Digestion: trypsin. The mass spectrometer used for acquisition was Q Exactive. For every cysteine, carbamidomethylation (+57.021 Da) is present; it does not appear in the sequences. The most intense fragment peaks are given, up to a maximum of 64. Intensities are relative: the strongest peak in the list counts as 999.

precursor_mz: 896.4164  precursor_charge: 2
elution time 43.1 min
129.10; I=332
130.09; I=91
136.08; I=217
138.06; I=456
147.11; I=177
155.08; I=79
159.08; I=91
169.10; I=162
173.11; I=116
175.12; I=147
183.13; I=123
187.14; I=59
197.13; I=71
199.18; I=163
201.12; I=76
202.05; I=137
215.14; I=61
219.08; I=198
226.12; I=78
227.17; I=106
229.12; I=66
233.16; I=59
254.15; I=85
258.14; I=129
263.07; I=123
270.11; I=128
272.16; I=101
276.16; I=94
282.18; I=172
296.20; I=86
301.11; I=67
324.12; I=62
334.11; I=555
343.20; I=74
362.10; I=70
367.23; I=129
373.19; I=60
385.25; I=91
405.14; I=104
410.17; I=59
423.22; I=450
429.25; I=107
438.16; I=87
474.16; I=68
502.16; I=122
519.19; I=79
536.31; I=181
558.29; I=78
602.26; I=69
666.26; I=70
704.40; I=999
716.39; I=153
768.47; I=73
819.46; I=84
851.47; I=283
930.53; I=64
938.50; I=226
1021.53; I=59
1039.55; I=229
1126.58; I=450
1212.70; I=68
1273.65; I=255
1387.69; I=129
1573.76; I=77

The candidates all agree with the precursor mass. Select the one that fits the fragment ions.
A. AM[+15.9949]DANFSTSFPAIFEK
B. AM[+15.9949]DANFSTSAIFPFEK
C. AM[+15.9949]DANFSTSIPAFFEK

A, namely AM[+15.9949]DANFSTSFPAIFEK. b and y ions matched: 17 for A, 15 for B and 15 for C.

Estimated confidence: 99%
Peak annotations:
y1-H2O+: 129.10
y1-NH3+: 130.09
y1+: 147.11
b2-CH4SO+: 155.08
int. PA: 169.10
b2+: 219.08
y2-H2O+: 258.14
int. M[+15.9949]D: 263.07
b3-CH4SO+: 270.11
y2+: 276.16
int. PAI: 282.18
int. DAN: 301.11
b3+: 334.11
b4+: 405.14
y3+: 423.22
int. FPAI: 429.25
b5-NH3+: 502.16
b5+: 519.19
y4+: 536.31
int. PAIFE: 558.29
b6-CH4SO+: 602.26
b6+: 666.26
y6+: 704.40
y7+: 851.47
y8+: 938.50
y9-H2O+: 1021.53
y9+: 1039.55
y10+: 1126.58
y11+: 1273.65
y12+: 1387.69
y14+: 1573.76